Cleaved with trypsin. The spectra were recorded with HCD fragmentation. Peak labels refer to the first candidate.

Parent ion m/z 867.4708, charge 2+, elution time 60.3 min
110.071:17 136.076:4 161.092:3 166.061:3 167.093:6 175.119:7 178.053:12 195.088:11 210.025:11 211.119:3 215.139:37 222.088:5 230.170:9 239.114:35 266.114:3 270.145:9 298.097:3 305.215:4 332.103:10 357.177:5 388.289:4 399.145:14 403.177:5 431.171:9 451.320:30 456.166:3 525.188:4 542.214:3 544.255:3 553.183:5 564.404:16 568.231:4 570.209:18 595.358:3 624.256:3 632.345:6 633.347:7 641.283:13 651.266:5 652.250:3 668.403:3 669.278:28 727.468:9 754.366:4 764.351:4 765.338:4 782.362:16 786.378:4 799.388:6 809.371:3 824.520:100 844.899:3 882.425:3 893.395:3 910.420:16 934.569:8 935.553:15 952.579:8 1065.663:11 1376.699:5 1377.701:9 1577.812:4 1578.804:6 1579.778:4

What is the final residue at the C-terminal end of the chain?
Lysine, K.

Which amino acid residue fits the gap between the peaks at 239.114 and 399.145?
That is a gap of 160.031, so it matches cysteine (C) with carbamidomethylation (residue mass 160.031).

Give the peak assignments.
* 451.320 = y1 +K(+304.21)
* 564.404 = y2 +L
* 727.468 = y3 +Y
* 824.520 = y4 +P
* 952.579 = y5 +Q
* 1065.663 = y6 +L
* 668.403 = y9²⁺ +GNV
* 239.114 = b2 +TH
* 399.145 = b3 +C(+57.02)
* 456.166 = b4 +G
* 570.209 = b5 +N
* 669.278 = b6 +V
* 782.362 = b7 +L
* 910.420 = b8 +Q
* 935.553 = y5-NH3
* 553.183 = b5-NH3
* 651.266 = b6-H2O
* 652.250 = b6-NH3
* 764.351 = b7-H2O
* 765.338 = b7-NH3
* 893.395 = b8-NH3
* 211.119 = a2
* 542.214 = a5
* 641.283 = a6
* 754.366 = a7
* 882.425 = a8
* 298.097 = internal HC(+57.02)
* 332.103 = internal C(+57.02)GN
* 431.171 = internal C(+57.02)GNV
* 110.071 = Imm-H
* 136.076 = Imm-Y
* 305.215 = intact tag

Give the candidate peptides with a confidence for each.
THC(+57.02)GNVLQPYLK(+304.21)
ID confidence: secure

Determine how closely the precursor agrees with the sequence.
Calculated m/z: 867.4700; error: +0.9 ppm.

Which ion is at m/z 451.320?
m/z 451.320 = y1; the last residue (K), charge 1+.

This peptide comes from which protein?
Phytanoyl-CoA hydroxylase-interacting protein (Phyhip, Q8K0S0, Mus musculus), residues 154 to 165.

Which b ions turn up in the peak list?
b2, b3, b4, b5, b6, b7 and b8.